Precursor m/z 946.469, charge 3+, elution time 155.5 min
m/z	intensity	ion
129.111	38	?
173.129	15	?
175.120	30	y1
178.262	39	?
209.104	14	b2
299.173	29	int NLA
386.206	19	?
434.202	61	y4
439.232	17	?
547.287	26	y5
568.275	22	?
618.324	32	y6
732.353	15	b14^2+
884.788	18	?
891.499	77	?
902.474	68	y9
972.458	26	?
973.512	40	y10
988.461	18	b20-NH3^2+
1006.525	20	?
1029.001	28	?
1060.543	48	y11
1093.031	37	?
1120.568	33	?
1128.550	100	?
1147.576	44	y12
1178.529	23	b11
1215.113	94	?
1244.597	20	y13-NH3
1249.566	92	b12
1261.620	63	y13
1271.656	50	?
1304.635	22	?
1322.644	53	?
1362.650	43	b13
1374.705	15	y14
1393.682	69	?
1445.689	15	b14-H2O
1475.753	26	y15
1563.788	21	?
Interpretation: HALWD(-h2o)LNSDSGAITLNSSAGNLAIGSDR
Match probability: 0.20
Lower-ranked matches: HALWDLNSDS(-h2o)GAITLNSSAGNLAIGSDR (prob. 0.20); HALWDLNSD(-h2o)SGAITLNSSAGNLAIGSDR (prob. 0.20); HALWDLNS(-h2o)DSGAITLNSSAGNLAIGSDR (prob. 0.20)
The peaks do not settle the modification site.
Protein match: Hypothetical conserved protein (RHE_PA00136, Q2K2M2) | Protein positions: 39-66 | Species: Rhizobium etli | Precursor neutral mass: 2836.385 Da

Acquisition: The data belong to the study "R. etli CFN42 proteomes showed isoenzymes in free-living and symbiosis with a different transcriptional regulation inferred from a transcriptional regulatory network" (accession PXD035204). Biological source: Rhizobium etli CFN 42. The sample: strain: CFN42; material: bacteroids from root nodules; setting: symbiosis with Phaseolus vulgaris; time: 18 days post-inoculation. The peptides result from digestion with trypsin. Which instrument and fragmentation? LTQ and HCD.